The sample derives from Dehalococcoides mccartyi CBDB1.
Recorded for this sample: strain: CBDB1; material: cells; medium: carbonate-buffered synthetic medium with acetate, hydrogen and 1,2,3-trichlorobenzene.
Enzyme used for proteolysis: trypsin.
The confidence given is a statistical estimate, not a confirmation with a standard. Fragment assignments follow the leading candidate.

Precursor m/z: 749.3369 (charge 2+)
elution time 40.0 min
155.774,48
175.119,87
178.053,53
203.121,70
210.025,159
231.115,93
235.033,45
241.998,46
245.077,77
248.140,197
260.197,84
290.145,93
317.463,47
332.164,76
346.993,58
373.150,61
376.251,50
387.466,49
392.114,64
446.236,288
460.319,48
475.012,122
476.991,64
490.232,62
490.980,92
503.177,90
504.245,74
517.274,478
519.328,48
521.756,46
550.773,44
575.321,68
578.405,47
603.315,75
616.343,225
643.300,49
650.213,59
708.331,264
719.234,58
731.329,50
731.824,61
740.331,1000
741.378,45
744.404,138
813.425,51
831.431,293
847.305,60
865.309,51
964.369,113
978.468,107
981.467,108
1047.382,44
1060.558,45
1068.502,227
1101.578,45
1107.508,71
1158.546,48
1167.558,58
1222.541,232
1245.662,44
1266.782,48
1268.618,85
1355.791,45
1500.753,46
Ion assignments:
740.331,precursor-H2O^2+
517.274,y5
831.431,y8
446.236,y4
1222.541,y11
616.343,y6
248.140,a2
744.404,y7
964.369,b8-NH3
978.468,y9
290.145,y2
503.177,b4-NH3
175.119,y1
245.077,DE internal
1107.508,y10
392.114,DEM(ox) internal
373.150,b3-H2O
650.213,b5-NH3
813.425,y8-H2O
865.309,b7-NH3
1158.546,y11-CH4SO
Putative IDs:
  QFDEM(ox)SQVAGVDR | very strong, 99%
Mods: oxidation on M5 | Elemental formula: C61H96N18O24S | Backbone bonds with an ion: 10 of 12 | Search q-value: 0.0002 | Source protein: Large ribosomal subunit protein bL35 (rpmI, Q3ZXB7) | Organism: Dehalococcoides mccartyi | Stretches of unproven order: Q1-F2, G10-V11